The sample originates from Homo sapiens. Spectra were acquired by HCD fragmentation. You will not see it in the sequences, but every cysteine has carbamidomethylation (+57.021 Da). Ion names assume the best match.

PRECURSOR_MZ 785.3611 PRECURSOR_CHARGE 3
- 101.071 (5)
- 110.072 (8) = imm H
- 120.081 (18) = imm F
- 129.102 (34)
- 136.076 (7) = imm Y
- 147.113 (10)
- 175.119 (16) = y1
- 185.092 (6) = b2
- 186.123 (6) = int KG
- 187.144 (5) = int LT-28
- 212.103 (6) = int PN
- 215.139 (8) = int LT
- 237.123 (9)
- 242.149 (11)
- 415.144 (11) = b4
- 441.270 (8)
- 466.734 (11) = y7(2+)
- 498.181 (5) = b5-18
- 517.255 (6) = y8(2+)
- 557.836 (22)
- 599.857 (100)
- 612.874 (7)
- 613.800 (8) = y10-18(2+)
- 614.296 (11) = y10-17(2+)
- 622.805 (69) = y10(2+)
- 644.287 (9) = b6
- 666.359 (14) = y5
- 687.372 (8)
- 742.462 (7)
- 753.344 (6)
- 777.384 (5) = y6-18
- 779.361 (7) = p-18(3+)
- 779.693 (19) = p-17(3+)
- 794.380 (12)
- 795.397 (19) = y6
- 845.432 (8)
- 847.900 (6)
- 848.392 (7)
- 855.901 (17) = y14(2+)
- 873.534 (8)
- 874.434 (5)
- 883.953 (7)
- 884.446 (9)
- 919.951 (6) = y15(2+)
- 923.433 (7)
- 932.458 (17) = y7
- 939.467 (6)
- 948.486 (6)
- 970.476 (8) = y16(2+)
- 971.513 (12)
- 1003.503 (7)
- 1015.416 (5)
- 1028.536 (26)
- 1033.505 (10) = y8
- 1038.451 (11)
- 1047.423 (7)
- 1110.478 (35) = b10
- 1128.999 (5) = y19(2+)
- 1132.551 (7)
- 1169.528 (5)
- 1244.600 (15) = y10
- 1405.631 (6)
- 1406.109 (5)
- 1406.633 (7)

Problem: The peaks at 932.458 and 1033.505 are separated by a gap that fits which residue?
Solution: Gap 101.047: threonine (T), residue mass 101.048.

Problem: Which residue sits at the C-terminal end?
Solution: Arginine, i.e. R.

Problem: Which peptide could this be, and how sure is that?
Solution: PSDDTKGFFDPNTHENLTYR (0.99)

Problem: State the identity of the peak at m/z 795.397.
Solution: m/z 795.397: y6, the last 6 residues (ENLTYR), charge 1+.